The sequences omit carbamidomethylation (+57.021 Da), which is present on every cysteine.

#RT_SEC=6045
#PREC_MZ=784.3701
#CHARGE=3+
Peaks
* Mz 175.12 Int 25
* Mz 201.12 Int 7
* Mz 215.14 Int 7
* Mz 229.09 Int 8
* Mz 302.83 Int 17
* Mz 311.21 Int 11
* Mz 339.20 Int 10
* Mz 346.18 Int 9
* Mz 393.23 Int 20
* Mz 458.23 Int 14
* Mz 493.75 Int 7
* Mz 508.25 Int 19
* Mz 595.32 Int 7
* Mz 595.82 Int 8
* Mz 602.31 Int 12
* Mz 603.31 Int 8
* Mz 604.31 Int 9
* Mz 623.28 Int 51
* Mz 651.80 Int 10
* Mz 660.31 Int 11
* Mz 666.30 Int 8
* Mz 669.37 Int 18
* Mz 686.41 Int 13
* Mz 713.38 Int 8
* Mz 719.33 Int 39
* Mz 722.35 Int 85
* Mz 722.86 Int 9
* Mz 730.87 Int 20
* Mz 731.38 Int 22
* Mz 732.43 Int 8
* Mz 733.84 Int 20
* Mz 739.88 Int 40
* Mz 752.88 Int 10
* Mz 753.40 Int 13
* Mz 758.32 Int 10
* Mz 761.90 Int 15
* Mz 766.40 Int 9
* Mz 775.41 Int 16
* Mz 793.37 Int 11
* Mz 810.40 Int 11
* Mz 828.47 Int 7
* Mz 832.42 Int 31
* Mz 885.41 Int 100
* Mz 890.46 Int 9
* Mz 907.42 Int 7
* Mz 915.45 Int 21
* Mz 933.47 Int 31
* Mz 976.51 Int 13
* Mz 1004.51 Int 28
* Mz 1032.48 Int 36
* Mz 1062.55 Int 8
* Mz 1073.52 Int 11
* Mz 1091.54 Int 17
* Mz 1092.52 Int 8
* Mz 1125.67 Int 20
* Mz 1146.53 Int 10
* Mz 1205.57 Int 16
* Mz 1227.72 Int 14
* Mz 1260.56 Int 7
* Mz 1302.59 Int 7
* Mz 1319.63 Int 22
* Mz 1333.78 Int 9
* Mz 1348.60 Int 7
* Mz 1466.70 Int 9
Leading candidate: unknown
Observed mass: 2350.088 Da

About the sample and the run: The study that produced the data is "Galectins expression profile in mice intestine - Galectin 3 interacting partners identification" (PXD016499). The material is from Mus musculus. Recorded for this sample: strain: C57BL/6; material: jejunum enterocytes. Enzyme used for proteolysis: trypsin. Acquired with HCD fragmentation.